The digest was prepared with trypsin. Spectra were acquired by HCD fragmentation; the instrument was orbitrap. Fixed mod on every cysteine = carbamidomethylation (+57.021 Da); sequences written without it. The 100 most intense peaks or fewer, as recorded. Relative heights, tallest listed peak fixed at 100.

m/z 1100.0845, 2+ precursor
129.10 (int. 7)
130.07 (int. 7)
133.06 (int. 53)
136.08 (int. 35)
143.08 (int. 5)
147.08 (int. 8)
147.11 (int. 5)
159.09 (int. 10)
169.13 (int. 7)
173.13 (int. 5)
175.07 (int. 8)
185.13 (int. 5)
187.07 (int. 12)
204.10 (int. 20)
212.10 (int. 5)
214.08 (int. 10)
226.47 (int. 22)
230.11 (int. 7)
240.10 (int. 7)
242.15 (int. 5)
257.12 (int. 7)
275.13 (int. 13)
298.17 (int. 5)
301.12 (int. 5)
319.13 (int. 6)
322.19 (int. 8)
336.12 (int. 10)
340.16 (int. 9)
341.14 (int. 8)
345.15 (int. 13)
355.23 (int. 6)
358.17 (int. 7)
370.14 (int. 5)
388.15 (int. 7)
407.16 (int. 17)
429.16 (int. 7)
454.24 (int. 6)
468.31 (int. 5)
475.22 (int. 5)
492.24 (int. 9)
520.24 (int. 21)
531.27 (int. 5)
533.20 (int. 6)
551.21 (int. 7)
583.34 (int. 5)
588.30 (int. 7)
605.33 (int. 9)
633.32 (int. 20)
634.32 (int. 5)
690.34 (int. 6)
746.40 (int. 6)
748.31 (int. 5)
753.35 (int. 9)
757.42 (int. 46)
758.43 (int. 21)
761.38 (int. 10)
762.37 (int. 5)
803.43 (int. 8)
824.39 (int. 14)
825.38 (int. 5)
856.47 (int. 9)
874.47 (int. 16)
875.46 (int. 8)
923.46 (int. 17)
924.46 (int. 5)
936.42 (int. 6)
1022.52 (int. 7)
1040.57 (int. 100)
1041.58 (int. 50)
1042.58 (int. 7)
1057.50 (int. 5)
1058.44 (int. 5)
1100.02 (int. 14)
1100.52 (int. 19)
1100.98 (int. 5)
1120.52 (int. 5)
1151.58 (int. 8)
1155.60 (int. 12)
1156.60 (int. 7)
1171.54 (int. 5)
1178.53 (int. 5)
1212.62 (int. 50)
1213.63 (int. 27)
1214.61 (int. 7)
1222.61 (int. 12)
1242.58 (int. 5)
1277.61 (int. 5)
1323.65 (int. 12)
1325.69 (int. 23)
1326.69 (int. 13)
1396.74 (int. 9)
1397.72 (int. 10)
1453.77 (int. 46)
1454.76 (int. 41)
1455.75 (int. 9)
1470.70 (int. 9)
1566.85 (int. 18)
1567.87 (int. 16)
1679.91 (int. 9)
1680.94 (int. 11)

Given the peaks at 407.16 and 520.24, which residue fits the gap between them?
Gap 113.08: leucine or isoleucine (L/I), residue mass 113.08.

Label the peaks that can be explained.
136.08: imm(Y); 185.13: internal-AI; 187.07: internal-DA; 242.15: internal-LGA; 336.12: b3; 355.23: internal-LLGA; 407.16: b4; 492.24: a5; 520.24: b5; 605.33: a6; 633.32: b6; 634.32: b6 13C; 746.40: b7; 757.42: y7; 758.43: y7 13C; 803.43: b8; 874.47: b9; 1040.57: y10; 1041.58: y10 13C; 1042.58: y10 13C2; 1155.60: y11; 1156.60: y11 13C; 1212.62: y12; 1213.63: y12 13C; 1325.69: y13; 1326.69: y13 13C; 1396.74: y14; 1453.77: y15; 1454.76: y15 13C; 1566.85: y16; 1679.91: y17

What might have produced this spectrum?
1. GYDAILLGAIGDPSVPSGVLER (confidence 99%)
Probably co-isolated: LLDGSDEFTAEVVASATGDFR, charge 2, m/z 1100.52; its peaks: 322.19: y2; 753.35: y7; 824.39: y8; 923.46: y9; 1022.52: y10; 1222.61: y12; 1323.65: y13